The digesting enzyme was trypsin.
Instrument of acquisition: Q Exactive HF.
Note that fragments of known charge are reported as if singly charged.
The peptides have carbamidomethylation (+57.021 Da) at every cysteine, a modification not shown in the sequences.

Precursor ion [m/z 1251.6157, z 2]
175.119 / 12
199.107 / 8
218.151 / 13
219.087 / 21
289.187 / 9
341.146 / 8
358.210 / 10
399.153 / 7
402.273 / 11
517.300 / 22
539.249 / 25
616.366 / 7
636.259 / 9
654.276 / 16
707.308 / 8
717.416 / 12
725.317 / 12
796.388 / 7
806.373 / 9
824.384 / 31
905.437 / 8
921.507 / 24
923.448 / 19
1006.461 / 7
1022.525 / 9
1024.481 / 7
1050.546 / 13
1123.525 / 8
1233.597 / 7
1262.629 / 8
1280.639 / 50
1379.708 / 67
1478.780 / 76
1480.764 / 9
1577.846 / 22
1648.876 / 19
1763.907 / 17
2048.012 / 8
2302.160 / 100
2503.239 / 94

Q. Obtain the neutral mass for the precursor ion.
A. (m/z − 1.00728) × 2 = 2501.217 Da.

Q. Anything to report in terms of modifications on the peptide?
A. No.

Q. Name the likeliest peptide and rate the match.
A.
1) AEPTGPADDAVVVETEGFTVDLAAK (confidence 0.99)

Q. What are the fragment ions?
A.
int. PT: 199.107
y2: 218.151
y3: 289.187
int. GPAD: 341.146
int. PADD: 399.153
y4: 402.273
y5: 517.300
int. PTGPAD: 539.249
y6: 616.366
y7: 717.416
y9: 921.507
b11-H2O: 1006.461
y10: 1050.546
b12: 1123.525
y12-H2O: 1262.629
y12: 1280.639
y13: 1379.708
y14: 1478.780
y15: 1577.846
y16: 1648.876
y17: 1763.907
y23: 2302.160

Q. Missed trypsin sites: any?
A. None present.

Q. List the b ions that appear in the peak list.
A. b12.